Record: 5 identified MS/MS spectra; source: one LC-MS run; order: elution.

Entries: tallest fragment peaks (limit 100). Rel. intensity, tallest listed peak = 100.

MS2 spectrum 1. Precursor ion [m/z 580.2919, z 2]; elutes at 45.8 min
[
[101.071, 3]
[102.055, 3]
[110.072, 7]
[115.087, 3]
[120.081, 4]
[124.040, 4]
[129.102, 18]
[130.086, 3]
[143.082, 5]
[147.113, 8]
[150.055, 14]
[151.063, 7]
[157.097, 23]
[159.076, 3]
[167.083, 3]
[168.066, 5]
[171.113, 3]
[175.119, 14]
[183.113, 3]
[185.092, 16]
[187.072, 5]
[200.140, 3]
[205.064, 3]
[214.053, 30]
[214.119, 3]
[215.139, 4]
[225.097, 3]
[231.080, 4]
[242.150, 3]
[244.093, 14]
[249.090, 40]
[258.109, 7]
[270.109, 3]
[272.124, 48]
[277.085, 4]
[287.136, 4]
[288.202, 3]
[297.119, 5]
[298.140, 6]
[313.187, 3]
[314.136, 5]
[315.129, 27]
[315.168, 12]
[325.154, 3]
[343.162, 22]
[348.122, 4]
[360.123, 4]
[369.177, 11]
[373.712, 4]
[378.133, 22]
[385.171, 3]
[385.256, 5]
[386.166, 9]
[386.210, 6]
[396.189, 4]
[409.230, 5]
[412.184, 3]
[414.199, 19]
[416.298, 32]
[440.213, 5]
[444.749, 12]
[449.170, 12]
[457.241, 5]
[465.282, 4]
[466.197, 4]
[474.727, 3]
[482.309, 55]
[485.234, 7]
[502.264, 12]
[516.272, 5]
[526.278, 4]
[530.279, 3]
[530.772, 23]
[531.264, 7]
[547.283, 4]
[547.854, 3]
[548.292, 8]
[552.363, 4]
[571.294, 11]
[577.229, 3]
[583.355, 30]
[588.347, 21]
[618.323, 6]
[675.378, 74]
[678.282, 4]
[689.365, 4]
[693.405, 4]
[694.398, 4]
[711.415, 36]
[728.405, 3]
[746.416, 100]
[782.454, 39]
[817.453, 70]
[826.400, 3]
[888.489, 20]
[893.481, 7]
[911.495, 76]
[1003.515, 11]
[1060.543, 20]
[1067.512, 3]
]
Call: TM[Oxidation]EAQTPPIR (confident)
Precursor mass error: -0.9 ppm
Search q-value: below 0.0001
Residues whose order the peaks leave open: T1-M2
Interpreted peaks: 175.119 y1 +R, 288.202 y2 +I, 385.256 y3 +P, 482.309 y4 +P, 583.355 y5 +T, 711.415 y6 +Q, 782.454 y7 +A, 911.495 y8 +E, 249.090 b2 +TM[Oxidation], 378.133 b3 +E, 449.170 b4 +A, 577.229 b5 +Q, 678.282 b6 +T, 465.282 y4-NH3, 693.405 y6-H2O, 893.481 y8-H2O, 185.092 b2-CH4SO, 231.080 b2-H2O, 314.136 b3-CH4SO, 360.123 b3-H2O, 385.171 b4-CH4SO, 548.292 parent-CH4SO²⁺, 348.122 int. M[Oxidation]EA, 101.071 imm Q, 102.055 imm E

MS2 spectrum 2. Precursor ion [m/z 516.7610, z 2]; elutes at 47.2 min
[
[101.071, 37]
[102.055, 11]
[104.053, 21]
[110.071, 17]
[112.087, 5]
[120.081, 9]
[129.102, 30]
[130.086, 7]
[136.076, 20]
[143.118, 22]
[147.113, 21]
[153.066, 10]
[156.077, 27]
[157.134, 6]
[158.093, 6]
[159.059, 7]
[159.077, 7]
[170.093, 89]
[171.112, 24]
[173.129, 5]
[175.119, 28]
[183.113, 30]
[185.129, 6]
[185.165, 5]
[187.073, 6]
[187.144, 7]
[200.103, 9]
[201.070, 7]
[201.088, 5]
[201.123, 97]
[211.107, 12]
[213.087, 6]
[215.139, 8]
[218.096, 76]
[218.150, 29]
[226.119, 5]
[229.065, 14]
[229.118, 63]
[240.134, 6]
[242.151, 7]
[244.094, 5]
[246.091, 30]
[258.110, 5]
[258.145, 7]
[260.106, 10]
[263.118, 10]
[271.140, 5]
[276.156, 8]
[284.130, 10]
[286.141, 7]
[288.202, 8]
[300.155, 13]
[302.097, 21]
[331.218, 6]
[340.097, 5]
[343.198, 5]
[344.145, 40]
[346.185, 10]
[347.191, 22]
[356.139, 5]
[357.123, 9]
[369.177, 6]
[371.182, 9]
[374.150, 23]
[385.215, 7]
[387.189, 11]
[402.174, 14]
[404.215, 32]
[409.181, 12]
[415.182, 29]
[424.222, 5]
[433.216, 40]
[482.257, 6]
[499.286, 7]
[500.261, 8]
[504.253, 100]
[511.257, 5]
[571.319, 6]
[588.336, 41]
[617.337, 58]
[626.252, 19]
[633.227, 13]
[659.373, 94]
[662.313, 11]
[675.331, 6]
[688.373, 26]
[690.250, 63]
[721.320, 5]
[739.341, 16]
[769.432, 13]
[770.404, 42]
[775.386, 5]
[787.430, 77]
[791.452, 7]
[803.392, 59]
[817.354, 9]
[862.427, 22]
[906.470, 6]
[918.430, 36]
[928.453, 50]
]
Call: NMQAALGEAK (confident)
Precursor mass error: +0.5 ppm
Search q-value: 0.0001
Residues whose order the peaks leave open: N1-M2, A5-L6
Interpreted peaks: 147.113 y1 +K, 218.150 y2 +A, 347.191 y3 +E, 404.215 y4 +G, 588.336 y6 +AL, 659.373 y7 +A, 787.430 y8 +Q, 246.091 b2 +NM, 374.150 b3 +Q, 129.102 y1-H2O, 130.086 y1-NH3, 201.123 y2-NH3, 387.189 y4-NH3, 499.286 y5-H2O, 770.404 y8-NH3, 385.215 y8-H2O²⁺, 229.065 b2-NH3, 356.139 b3-H2O, 357.123 b3-NH3, 218.096 a2, 242.151 int. ALG, 258.110 int. GEA, 271.140 int. QAA, 300.155 int. LGE, 101.071 imm Q, 102.055 imm E, 104.053 imm M
Apparently also in the isolation window: LDDALASGNR (2+, m/z 516.26): 175.119 y1, 229.118 b2, 344.145 b3, 346.185 y3, 415.182 b4, 433.216 y4, 504.253 y5, 617.337 y6, 688.373 y7, 918.430 y9

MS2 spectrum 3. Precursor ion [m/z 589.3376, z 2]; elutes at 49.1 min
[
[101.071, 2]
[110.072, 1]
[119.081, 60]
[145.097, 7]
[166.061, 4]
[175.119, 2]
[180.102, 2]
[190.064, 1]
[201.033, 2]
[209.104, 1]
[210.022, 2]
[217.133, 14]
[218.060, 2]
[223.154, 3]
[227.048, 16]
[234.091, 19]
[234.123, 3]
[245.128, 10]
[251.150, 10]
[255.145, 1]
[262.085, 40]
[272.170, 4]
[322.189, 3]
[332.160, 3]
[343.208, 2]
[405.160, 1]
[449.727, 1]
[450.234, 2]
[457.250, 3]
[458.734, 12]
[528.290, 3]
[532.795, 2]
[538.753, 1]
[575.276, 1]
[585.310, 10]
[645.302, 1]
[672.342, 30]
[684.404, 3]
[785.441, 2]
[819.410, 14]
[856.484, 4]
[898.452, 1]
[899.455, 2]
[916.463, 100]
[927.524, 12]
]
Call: LHAATPAIVER (probable)
Precursor mass error: -0.7 ppm
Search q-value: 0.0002
Residues whose order the peaks leave open: A4-T5, P6-E10
Interpreted peaks: 175.119 y1 +R, 684.404 y6, 856.484 y8 +AT, 927.524 y9 +A, 532.795 y10²⁺ +H, 251.150 b2 +LH, 322.189 b3 +A, 223.154 a2, 110.072 imm H
Apparently also in the isolation window: TC[Carbamidomethyl]PFSGANAPR (2+, m/z 589.27): 262.085 b2, 272.170 y2, 343.208 y3, 457.250 y4, 528.290 y5, 585.310 y6, 672.342 y7, 819.410 y8, 916.463 y9

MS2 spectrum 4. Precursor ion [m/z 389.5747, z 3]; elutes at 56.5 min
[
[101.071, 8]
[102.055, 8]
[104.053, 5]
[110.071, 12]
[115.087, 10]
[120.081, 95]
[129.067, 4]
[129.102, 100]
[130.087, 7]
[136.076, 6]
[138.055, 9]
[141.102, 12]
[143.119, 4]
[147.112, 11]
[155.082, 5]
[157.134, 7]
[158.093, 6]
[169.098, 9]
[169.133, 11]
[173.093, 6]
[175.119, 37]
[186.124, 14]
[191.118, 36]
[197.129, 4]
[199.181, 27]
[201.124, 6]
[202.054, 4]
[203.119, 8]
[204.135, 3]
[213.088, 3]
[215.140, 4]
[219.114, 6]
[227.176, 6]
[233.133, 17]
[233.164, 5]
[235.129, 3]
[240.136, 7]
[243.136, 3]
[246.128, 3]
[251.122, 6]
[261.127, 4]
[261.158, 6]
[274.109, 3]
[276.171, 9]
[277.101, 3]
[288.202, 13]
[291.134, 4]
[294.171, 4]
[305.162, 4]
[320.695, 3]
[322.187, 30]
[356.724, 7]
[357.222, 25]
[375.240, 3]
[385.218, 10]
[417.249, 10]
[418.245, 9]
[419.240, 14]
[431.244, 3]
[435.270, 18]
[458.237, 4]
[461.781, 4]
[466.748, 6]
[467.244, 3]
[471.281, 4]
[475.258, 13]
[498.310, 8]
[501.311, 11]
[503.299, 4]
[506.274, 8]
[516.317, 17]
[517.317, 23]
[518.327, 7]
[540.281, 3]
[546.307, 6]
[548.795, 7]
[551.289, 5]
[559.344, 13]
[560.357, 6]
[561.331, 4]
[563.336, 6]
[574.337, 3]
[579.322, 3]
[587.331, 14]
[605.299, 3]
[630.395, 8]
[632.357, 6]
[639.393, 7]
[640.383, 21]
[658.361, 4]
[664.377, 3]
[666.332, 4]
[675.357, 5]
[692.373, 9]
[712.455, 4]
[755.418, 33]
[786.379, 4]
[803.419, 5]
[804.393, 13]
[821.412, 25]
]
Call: ILGKPAPAPFR (confident)
Precursor mass error: +4.4 ppm
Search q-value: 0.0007
Residues whose order the peaks leave open: G3-K4, P7-A8
Interpreted peaks: 175.119 y1 +R, 322.187 y2 +F, 419.240 y3 +P, 587.331 y5 +PA, 294.171 y5²⁺, 658.361 y6 +A, 755.418 y7 +P, 227.176 b2 +IL, 158.093 y1-NH3, 305.162 y2-NH3, 199.181 a2, 240.136 int. APA, 120.081 imm F

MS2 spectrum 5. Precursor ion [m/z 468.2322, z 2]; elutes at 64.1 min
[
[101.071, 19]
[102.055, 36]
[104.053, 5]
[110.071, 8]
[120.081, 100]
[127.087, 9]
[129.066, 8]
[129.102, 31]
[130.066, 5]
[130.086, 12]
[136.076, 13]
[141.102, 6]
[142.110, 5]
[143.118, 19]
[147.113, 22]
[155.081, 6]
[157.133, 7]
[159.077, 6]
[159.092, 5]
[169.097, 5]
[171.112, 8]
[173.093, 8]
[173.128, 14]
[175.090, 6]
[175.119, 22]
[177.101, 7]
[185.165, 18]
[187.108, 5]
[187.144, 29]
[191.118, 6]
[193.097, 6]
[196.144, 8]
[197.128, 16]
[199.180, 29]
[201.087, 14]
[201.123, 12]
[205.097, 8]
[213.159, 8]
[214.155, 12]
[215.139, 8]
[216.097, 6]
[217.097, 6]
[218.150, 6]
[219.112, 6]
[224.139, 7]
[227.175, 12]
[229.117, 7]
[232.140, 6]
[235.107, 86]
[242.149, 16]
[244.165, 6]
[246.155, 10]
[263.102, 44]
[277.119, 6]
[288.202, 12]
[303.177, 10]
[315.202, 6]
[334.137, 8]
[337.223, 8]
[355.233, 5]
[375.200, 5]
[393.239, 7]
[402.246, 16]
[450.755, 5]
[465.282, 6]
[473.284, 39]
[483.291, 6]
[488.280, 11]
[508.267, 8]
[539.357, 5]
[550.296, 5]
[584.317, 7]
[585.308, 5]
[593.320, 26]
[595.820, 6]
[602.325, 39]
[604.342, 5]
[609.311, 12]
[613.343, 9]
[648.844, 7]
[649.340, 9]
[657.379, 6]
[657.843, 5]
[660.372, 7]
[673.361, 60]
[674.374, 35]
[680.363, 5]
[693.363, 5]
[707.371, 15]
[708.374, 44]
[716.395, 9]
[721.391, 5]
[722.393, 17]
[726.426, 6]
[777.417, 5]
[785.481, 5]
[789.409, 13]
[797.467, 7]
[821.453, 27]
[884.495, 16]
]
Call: DFAEAVAGR (confident)
Precursor mass error: -1.1 ppm
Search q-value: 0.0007
Residues whose order the peaks leave open: D1-F2
Interpreted peaks: 175.119 y1 +R, 232.140 y2 +G, 303.177 y3 +A, 402.246 y4 +V, 473.284 y5 +A, 602.325 y6 +E, 673.361 y7 +A, 263.102 b2 +DF, 334.137 b3 +A, 584.317 y6-H2O, 235.107 a2, 102.055 imm E, 120.081 imm F
Apparently also in the isolation window: QIIQAEGLDDKRWPAK (4+, m/z 467.75): 147.113 y1, 218.150 y2, 242.149 b2, 315.202 y3, 355.233 b3, 483.291 b4, 657.379 y5, 785.481 y6

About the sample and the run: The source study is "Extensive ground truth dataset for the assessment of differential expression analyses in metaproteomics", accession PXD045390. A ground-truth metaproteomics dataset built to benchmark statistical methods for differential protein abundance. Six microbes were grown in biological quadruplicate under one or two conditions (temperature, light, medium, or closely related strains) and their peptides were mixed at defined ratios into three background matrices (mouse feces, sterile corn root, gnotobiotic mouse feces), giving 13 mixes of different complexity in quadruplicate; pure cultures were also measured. Digestion of the proteins employed trypsin. The measurements used Orbitrap Exploris 480 as the mass spectrometer and HCD for fragmentation.